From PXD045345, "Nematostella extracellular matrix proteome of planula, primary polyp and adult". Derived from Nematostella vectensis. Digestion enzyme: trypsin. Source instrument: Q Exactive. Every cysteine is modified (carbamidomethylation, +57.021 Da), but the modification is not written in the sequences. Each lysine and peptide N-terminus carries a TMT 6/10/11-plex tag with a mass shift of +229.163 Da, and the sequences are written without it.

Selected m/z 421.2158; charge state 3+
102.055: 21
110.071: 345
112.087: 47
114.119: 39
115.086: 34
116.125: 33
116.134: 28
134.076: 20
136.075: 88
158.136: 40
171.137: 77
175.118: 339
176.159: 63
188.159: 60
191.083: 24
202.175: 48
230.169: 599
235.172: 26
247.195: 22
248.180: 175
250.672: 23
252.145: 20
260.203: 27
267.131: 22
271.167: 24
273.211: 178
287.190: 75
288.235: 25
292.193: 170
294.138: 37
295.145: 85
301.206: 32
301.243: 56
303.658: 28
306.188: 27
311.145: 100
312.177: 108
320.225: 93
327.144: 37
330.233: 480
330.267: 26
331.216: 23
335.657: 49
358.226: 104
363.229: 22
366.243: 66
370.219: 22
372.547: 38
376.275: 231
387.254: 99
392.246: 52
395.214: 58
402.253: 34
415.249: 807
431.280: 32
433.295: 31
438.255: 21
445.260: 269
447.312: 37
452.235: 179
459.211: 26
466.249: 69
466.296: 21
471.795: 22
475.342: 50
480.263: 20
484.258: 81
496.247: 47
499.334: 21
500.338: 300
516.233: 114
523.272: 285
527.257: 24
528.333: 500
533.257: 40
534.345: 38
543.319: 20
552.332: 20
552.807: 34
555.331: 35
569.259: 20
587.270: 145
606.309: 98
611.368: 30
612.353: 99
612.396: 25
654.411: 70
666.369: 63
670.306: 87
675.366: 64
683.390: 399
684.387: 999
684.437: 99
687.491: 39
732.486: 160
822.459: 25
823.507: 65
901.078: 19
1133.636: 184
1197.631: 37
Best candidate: AGGIM[Oxidation]AGM[Oxidation]HR
ID confidence: very strong
Monoisotopic mass: 1260.6270 Da; Bond coverage: 9 of 9; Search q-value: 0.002; Precursor neutral mass: 1260.626 Da; Residues whose order the peaks leave open: none
Ions assigned:
110.071	H immonium
112.087	R-17 immonium
175.118	y1
230.169	tag ion
273.211	a1
294.138	y5^2+
301.206	b1
312.177	y2
330.233	a2
358.226	b2
387.254	a3
395.214	y3-64
415.249	b3
452.235	y4-64
459.211	y3
500.338	a4
516.233	y4
523.272	y5-64
528.333	b4
587.270	y5
611.368	b5-64
670.306	y6-64
675.366	b5